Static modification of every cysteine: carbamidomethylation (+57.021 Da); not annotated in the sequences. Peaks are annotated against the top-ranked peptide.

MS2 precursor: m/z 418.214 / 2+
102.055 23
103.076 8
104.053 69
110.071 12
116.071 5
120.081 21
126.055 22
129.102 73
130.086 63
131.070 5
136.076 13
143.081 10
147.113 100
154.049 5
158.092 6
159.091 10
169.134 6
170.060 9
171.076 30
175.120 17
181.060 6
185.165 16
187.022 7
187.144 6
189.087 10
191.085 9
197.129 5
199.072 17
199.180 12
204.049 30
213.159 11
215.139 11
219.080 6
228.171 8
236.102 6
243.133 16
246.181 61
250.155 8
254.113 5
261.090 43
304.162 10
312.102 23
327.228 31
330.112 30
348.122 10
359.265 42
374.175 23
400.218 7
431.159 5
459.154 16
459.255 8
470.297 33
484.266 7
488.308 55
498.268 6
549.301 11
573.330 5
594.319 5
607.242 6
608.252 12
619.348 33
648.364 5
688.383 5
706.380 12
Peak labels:
102.055: a1+
104.053: Imm-M
129.102: y1-H2O+
130.086: y1-NH3+
147.113: y1+
185.165: int LV-CO
189.087: a2+
191.085: int SM-CO
199.072: b2-H2O+
213.159: int LV
215.139: int EL-CO
219.080: int SM
228.171: y2-H2O+
243.133: int EL
246.181: y2+
261.090: int ME
330.112: b3-H2O+
348.122: b3+
359.265: y3+
374.175: int MEL
459.154: b4-H2O+
470.297: y4-H2O+
488.308: y4+
619.348: y5+
706.380: y6+
Suggested sequence: ESMELVK, firm
Mods: none
Calculated monoisotopic mass: 834.4157 Da
Bonds covered: 6 of 6
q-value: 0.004
From protein: Leukemia inhibitory factor receptor (LIFR, P42702)
Order not fixed by the main ion series: none

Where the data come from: The origin of the sample is Homo sapiens. Recorded for this sample: material: cultured cells incubated with human plasma; treatment: human plasma and biotin (TurboID proximity labeling); extract: streptavidin pull-down of biotinylated proteins. Proteins were subjected to digestion with trypsin. Mass spectrometer Q Exactive, fragmentation HCD.